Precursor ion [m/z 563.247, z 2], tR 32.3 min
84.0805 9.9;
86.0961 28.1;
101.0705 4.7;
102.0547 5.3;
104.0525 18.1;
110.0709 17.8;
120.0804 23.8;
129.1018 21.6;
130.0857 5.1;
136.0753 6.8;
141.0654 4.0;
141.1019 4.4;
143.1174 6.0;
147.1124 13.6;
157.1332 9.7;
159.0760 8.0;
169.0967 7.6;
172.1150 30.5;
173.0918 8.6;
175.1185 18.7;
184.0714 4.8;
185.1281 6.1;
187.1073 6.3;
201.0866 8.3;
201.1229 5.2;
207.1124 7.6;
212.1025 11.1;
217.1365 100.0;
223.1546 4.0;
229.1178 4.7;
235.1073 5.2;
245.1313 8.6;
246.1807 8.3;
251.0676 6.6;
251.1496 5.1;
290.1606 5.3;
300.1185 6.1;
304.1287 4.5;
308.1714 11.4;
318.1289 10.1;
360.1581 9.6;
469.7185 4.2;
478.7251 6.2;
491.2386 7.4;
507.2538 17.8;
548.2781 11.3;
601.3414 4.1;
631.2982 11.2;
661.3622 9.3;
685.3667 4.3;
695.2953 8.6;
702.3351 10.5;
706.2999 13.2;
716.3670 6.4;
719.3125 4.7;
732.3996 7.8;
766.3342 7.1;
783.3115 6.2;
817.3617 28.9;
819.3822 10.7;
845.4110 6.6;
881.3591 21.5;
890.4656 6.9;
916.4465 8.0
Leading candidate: MIDAGM(+15.99)NVCR
Chance of being right: 0.99
Mods: oxidation on M6
Chemical formula: C43H76N14O15S3
Monoisotopic mass: 1124.4777 Da
Explained intensity: 39%
Bond coverage: 5 of 9
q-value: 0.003
Precursor neutral mass: 1124.479 Da
Residues whose order the peaks leave open: M1-I2, G5-M6, N7-C9
Annotation: imm. L/I = 86.0961; imm. M = 104.0525; y1+ = 175.1185; a2+ = 217.1365; b2+ = 245.1313; b3+ = 360.1581; y4+ = 491.2386; y6-CH4SO+ = 631.2982; y6+ = 695.2953; y7-CH4SO+ = 702.3351; y7+ = 766.3342; y8-CH4SO+ = 817.3617; y8+ = 881.3591

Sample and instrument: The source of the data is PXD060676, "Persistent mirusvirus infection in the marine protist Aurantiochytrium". The digest was prepared with trypsin. The instrument was Orbitrap Fusion Lumos, and the fragmentation method was HCD.